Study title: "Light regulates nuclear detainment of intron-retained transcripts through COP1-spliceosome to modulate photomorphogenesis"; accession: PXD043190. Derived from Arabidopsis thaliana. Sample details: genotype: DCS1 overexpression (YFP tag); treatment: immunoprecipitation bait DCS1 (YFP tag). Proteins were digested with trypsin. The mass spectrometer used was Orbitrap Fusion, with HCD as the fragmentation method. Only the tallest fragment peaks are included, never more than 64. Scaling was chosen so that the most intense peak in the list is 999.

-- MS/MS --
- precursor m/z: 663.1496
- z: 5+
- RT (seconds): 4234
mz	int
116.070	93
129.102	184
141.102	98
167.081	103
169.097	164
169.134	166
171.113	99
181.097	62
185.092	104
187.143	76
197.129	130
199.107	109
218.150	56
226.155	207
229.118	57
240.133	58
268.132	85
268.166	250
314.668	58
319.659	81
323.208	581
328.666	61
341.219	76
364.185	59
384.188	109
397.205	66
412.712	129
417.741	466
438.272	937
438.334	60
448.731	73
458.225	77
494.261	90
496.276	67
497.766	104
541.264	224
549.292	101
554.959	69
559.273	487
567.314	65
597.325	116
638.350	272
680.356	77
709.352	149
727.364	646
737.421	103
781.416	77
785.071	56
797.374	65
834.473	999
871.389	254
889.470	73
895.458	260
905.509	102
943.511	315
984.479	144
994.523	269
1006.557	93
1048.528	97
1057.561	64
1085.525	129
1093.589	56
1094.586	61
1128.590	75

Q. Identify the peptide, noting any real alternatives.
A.
  KEEATPAPAVVETPVKEPETTTTAPVAEPPKP (prob. 0.99)

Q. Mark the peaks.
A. 116.070: y1; 141.102: internal PA-CO; 169.097: internal PA; 169.134: internal PV-CO; 171.113: y3++; 181.097: internal TP-H2O; 185.092: b3-H2O++; 197.129: internal PV; 199.107: internal TP; 226.155: y2-H2O; 229.118: internal VE; 240.133: b2-H2O; 268.166: internal PAV; 319.659: b6-H2O++; 323.208: y3-H2O; 328.666: b6++; 341.219: y3; 364.185: b7++; 412.712: b8++; 417.741: y8++; 438.272: y4; 458.225: b4; 494.261: internal PVAEP; 496.276: internal PAVVE; 497.766: b10++; 541.264: b5-H2O; 559.273: b5; 567.314: y5; 597.325: internal PAVVET; 638.350: y6; 709.352: b7-H2O; 727.364: b7; 737.421: y7; 834.473: y8; 895.458: b9; 905.509: y9; 994.523: b10; 1006.557: y10; 1093.589: b11; 1094.586: b11 iso1

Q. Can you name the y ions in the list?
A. y1, y3, y4, y5, y6, y7, y8, y9 and y10.

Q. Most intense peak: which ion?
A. The signal at m/z 834.473 is annotated y8: the last 8 residues (PVAEPPKP), charge 1+.